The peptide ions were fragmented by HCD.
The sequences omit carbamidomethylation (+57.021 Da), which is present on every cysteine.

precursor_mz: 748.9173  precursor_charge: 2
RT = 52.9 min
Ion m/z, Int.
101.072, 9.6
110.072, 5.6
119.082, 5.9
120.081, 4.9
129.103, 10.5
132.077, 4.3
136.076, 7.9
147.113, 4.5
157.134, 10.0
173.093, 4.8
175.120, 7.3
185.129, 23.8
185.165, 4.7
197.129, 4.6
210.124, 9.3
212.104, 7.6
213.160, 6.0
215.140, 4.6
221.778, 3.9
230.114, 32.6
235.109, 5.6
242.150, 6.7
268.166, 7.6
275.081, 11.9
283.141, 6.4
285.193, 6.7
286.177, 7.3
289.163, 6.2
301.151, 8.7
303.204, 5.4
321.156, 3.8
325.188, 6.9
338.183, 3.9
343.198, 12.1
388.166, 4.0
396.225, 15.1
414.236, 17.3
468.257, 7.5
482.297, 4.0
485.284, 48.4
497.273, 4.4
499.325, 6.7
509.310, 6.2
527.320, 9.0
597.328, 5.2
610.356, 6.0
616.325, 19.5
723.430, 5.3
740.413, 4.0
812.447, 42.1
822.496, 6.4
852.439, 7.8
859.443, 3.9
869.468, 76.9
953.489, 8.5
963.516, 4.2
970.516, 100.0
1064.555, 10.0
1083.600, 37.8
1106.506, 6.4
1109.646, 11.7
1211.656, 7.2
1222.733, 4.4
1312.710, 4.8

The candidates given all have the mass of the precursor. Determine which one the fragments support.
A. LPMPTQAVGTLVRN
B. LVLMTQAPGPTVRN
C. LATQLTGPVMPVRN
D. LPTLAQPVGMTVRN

Option C.

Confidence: 99%
Peak labels: 101.072 (Q immonium), 157.134 (a2), 173.093 (int AT), 185.129 (b2), 197.129 (int PV), 212.104 (int TQ-H2O), 215.140 (int LT), 230.114 (int TQ), 242.150 (int QL), 268.166 (b3-H2O), 283.141 (int ATQ-H2O), 286.177 (b3), 289.163 (y2), 301.151 (int ATQ), 325.188 (int TQL-H2O), 343.198 (int TQL), 396.225 (b4-H2O), 414.236 (b4), 468.257 (y4-NH3), 485.284 (y4), 499.325 (a5), 509.310 (b5-H2O), 527.320 (b5), 597.328 (y11-H2O++), 610.356 (b6-H2O), 616.325 (y5), 812.447 (y7), 852.439 (y8-NH3), 869.468 (y8), 953.489 (y9-NH3), 970.516 (y9), 1083.600 (y10), 1211.656 (y11), 1312.710 (y12)